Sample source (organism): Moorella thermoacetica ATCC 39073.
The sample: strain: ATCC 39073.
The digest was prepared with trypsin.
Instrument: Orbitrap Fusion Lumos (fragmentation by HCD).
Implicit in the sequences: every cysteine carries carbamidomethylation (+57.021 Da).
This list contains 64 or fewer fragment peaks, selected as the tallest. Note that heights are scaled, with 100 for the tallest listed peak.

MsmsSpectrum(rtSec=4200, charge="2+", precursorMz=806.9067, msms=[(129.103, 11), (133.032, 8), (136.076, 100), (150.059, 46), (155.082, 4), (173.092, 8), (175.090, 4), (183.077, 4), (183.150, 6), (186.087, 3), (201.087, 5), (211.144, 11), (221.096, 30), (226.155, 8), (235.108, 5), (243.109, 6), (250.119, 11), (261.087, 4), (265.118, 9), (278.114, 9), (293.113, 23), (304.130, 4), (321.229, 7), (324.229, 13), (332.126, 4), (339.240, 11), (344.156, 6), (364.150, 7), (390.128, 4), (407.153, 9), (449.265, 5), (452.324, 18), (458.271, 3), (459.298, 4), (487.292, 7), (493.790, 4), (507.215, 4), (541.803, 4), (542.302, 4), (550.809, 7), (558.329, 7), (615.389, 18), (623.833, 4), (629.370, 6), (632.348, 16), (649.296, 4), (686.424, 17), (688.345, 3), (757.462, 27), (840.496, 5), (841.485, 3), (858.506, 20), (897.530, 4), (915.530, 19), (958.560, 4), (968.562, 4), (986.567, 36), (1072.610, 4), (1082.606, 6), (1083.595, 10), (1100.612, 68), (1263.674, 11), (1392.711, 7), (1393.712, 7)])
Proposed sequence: KPLLYAATGANYEAM (0.99)
PTMs: none | Formula: C73H113N17O22S | Cleavages seen: 13 of 14 | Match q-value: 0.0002 | Specificity: one end was not made by the enzyme | Residues whose order the peaks leave open: K1-P2
Matched peaks: 136.076 immonium Y, 1100.612 b11, 150.059 y1, 986.567 b10, 221.096 y2, 757.462 b7, 293.113 int(YE), 858.506 b8, 915.530 b9, 615.389 b5, 452.324 b4, 686.424 b6, 324.229 int(PLL), 1263.674 b12, 211.144 int(PL), 339.240 b3, 250.119 int(NY-CO), 1083.595 b11-NH3, 265.118 int(YE-CO), 278.114 int(NY), 173.092 int(AT), 226.155 b2, 364.150 int(YEA), 487.292 int(PLLY), 550.809 b11++, 558.329 int(PLLYA), 1393.712 b13 13C, 321.229 b3-H2O, 1392.711 b13, 1082.606 b11-H2O, 344.156 int(TGAN), 183.150 int(PL-CO), 243.109 int(GAN), 629.370 int(PLLYAA), 449.265 b9-H2O++, 201.087 int(EA), 840.496 b8-H2O, 235.108 int(YA), 332.126 y3-H2O, 623.833 b12-NH3++, 542.302 b11-H2O++ 13C, 155.082 int(AT-H2O), 1072.610 a11, 541.803 b11-H2O++, 183.077 int(EA-H2O), 968.562 b10-H2O, 493.790 b10++, 186.087 int(AN), 841.485 b8-NH3, 458.271 b9++, 688.345 b13-NH3++